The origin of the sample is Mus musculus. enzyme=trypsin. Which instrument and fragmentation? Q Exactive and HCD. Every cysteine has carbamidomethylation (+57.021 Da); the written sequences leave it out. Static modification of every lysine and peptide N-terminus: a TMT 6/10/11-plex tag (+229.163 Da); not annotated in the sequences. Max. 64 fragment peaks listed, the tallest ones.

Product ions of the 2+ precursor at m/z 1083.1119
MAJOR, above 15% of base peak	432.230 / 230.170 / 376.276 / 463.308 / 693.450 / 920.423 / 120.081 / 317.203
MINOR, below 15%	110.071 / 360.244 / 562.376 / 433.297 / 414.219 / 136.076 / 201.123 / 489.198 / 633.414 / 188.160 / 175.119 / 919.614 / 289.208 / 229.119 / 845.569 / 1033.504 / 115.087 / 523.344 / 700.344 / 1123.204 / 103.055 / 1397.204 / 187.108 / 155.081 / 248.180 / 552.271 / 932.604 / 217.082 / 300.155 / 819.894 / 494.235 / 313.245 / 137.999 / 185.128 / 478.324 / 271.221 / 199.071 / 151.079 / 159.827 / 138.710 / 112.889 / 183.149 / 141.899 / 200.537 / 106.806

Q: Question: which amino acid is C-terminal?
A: Lysine (K).

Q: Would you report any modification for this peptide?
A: No, none.

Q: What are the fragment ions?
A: y1 +K = 376.276 | y2 +S = 463.308 | y3 +V = 562.376 | y4 +A = 633.414 | y6 +VL = 845.569 | y7 +S = 932.604 | y8 2+ +L = 523.344 | b1 +S = 317.203 | b2 +D = 432.230 | b6 = 920.423 | b7 +L = 1033.504 | b2-H2O = 414.219 | a1 = 289.208 | internal LA = 185.128 | internal SV = 187.108 | internal LS = 201.123 | internal DL = 229.119 | internal DPFE = 489.198 | F immonium = 120.081 | intact tag = 230.170

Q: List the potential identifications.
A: SDPFEDLSLSVLAVSK 99%

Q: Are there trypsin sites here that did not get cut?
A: Missed sites: 0.

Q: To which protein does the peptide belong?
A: Synaptojanin-1 (Synj1, Q8CHC4), residues 1327 to 1342.

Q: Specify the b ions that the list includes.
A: b1, b2, b6 and b7.

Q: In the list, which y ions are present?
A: y1, y2, y3, y4, y6, y7 and y8.